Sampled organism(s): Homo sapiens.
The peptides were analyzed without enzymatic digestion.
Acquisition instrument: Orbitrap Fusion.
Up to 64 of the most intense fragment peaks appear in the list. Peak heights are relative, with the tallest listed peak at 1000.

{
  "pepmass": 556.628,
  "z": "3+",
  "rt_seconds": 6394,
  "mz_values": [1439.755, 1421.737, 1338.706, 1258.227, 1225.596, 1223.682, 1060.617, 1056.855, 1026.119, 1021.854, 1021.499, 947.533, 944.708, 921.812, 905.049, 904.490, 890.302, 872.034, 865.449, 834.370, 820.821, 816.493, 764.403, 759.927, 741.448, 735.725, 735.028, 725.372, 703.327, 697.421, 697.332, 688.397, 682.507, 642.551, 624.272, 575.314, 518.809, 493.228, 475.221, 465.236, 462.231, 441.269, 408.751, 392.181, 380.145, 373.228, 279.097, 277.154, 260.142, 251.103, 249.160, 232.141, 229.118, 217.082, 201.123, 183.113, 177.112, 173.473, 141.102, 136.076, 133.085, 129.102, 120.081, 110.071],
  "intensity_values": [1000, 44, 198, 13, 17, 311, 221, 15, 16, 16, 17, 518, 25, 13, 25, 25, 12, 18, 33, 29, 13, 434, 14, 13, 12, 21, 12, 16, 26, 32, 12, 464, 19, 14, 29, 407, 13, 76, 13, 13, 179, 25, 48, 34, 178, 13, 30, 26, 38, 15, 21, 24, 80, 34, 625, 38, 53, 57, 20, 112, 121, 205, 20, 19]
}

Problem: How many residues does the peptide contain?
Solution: Its length is 14 residues.

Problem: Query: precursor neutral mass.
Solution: Neutral mass = 3 × (m/z − 1.00728) = 1666.862 Da.

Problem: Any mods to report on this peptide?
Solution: None to report.

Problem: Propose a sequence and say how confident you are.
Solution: {"DLTDYLMKILTERG": "99%"}

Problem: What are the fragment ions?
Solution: 136.076 (immonium Y) | 201.123 (a2) | 217.082 (internal TD) | 229.118 (b2) | 232.141 (y2) | 249.160 (internal YL-CO) | 251.103 (internal DY-CO) | 260.142 (internal MK) | 277.154 (internal YL) | 279.097 (internal DY) | 373.228 (internal LMK) | 380.145 (internal TDY) | 392.181 (internal DYL) | 408.751 (y7++) | 462.231 (y4) | 493.228 (internal LTDY) | 575.314 (y5) | 688.397 (y6) | 703.327 (b6-H2O) | 816.493 (y7) | 834.370 (b7-H2O) | 947.533 (y8) | 1060.617 (y9) | 1223.682 (y10) | 1338.706 (y11) | 1421.737 (y12-H2O) | 1439.755 (y12)

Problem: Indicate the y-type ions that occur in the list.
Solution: y2, y4, y5, y6, y7, y8, y9, y10, y11 and y12.

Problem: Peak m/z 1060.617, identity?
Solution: m/z 1060.617 is identified as y9, representing the last 9 residues (LMKILTERG), charge 1+.

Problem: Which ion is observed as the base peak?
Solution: The peak at m/z 1439.755 comes from y12, that is, the last 12 residues (TDYLMKILTERG), charge 1+.